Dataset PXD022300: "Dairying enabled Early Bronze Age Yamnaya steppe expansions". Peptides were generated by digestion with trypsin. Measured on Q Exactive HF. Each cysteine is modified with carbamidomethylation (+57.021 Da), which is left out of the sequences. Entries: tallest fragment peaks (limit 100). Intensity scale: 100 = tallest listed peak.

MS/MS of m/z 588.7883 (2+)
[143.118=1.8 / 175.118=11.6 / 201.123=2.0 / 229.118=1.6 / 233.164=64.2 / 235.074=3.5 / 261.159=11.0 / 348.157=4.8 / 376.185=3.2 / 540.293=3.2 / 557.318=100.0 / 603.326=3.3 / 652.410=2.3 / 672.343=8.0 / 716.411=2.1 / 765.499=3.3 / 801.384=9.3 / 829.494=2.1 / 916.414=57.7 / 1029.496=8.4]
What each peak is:
ion	m/z
y4	557.318
a2	233.164
y7	916.414
y1	175.118
b2	261.159
y6	801.384
y8	1029.496
y5	672.343
b3	376.185
y4-NH3	540.293
int. LN[+0.9840]-CO	201.123
int. LN[+0.9840]	229.118
ID: FLN[+0.9840]EDPWVR, secure
Mods: deamidation on N3
Chemical formula: C55H77N13O16
Calculated monoisotopic mass: 1175.5611 Da
Precursor error: +0.8 ppm
Matched intensity: 92%
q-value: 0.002
Precursor neutral mass: 1175.562 Da
Order not shown by the fragments: P6-V8